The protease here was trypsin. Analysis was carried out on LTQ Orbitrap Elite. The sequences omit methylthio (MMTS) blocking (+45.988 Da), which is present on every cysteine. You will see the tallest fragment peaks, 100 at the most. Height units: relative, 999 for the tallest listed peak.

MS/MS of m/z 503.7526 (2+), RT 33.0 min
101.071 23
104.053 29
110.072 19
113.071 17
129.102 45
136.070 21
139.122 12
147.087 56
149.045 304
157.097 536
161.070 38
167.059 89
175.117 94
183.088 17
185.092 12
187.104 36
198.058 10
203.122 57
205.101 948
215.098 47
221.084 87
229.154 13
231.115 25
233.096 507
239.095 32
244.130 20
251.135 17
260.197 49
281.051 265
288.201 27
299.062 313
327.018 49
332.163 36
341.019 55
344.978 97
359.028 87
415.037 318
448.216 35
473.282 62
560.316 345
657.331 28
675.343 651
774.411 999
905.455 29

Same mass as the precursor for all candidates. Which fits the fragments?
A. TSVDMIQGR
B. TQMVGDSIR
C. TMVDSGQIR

Option C.

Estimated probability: 99%
Peak annotations: 101.07 is immonium Q, 104.05 is immonium M, 175.12 is y1+, 203.12 is MV-CO internal, 205.10 is a2+, 231.12 is MV internal, 233.10 is b2+, 288.20 is y2+, 332.16 is b3+, 473.28 is y4+, 560.32 is y5+, 657.33 is y6-H2O+, 675.34 is y6+, 774.41 is y7+, 905.46 is y8+